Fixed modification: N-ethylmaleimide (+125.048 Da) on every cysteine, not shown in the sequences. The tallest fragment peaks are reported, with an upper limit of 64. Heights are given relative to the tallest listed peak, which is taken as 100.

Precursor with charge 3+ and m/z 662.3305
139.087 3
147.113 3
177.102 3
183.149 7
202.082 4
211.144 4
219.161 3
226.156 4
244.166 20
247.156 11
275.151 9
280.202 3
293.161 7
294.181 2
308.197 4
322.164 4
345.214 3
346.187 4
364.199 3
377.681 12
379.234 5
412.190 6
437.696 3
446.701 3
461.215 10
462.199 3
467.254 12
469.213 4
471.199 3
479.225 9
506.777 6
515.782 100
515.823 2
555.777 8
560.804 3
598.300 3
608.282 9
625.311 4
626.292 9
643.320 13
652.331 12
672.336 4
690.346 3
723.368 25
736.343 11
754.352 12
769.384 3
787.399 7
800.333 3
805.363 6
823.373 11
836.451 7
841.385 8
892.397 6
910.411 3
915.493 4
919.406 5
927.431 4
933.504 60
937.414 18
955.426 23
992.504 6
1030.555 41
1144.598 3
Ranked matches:
1) (ac)-LHADFQSNPPIAGSYTPK (85%)
2) another sequence or form (15%)
Modified residues: acetylation on the N-terminus; Calculated monoisotopic mass: 1983.9690 Da; Explained intensity: 82%; Backbone bonds with an ion: 14 of 17
Identified fragments: [(147.113, "y1 +K"), (244.166, "y2 +P"), (345.214, "y3 +T"), (652.331, "y6 +GSY"), (723.368, "y7 +A"), (836.451, "y8 +I"), (933.504, "y9 +P"), (467.254, "y9^2+"), (1030.555, "y10 +P"), (515.782, "y10^2+"), (1144.598, "y11 +N"), (293.161, "b2 +(ac)-LH"), (364.199, "b3 +A"), (479.225, "b4 +D"), (626.292, "b5 +F"), (754.352, "b6 +Q"), (377.681, "b6^2+"), (841.385, "b7 +S"), (955.426, "b8 +N"), (226.156, "y2-H2O"), (915.493, "y9-H2O"), (506.777, "y10-H2O^2+"), (275.151, "b2-H2O"), (346.187, "b3-H2O"), (461.215, "b4-H2O"), (608.282, "b5-H2O"), (736.343, "b6-H2O"), (823.373, "b7-H2O"), (412.190, "b7-H2O^2+"), (937.414, "b8-H2O"), (469.213, "b8-H2O^2+"), (598.300, "a5"), (927.431, "a8"), (183.149, "int(PI-CO)"), (202.082, "int(SN)"), (211.144, "int(PI)"), (308.197, "int(PPI)"), (379.234, "int(PPIA)"), (462.199, "int(ADFQ)"), (471.199, "int(HADF)")]

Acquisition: The specimen is from Drosophila melanogaster. Proteins were subjected to digestion with trypsin. Note that the data were acquired on Q Exactive Plus with HCD fragmentation.